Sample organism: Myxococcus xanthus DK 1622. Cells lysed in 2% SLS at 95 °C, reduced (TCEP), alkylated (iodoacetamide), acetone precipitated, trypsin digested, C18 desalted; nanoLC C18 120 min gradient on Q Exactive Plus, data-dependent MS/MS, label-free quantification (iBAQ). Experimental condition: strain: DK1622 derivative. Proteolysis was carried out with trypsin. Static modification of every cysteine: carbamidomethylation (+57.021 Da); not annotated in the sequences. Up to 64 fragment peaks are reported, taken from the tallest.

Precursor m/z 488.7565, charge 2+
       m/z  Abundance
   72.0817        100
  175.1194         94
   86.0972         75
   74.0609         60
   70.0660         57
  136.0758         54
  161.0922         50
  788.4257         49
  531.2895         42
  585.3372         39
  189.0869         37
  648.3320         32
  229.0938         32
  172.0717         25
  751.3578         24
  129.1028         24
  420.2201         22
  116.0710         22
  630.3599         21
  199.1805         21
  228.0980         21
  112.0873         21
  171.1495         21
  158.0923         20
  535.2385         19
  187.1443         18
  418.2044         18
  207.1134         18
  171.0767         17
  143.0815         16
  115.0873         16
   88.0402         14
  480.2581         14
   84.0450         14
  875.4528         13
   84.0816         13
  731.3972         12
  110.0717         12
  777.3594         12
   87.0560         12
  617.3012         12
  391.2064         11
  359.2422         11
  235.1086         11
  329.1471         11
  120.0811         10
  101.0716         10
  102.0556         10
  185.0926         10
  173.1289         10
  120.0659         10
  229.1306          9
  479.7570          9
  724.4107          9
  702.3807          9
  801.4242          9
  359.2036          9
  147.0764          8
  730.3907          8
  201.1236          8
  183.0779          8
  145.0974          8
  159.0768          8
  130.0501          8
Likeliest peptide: TSGTVLQDR
Confidence: confident, 99%
Modifications: none
Formula: C39H69N13O16
Explained intensity: 51%
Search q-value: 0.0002
Species: Myxococcus xanthus
Precursor neutral mass: 975.498 Da
Peaks accounted for:
m/z 72.0817: Imm-V
m/z 175.1194: y1
m/z 86.0972: Imm-L/I
m/z 74.0609: a1
m/z 161.0922: a2
m/z 788.4257: y7
m/z 531.2895: y4
m/z 189.0869: b2
m/z 630.3599: y5
m/z 228.0980: b3-H2O
m/z 112.0873: Imm-R-NH3
m/z 158.0923: y1-NH3
m/z 418.2044: y3
m/z 171.0767: b2-H2O
m/z 88.0402: Imm-D
m/z 84.0450: Imm-Q-NH3
m/z 875.4528: y8
m/z 731.3972: y6
m/z 329.1471: b4-H2O
m/z 101.0716: Imm-Q
m/z 173.1289: int TV-CO
m/z 479.7570: prec-H2O++
m/z 201.1236: int TV
m/z 159.0768: int GT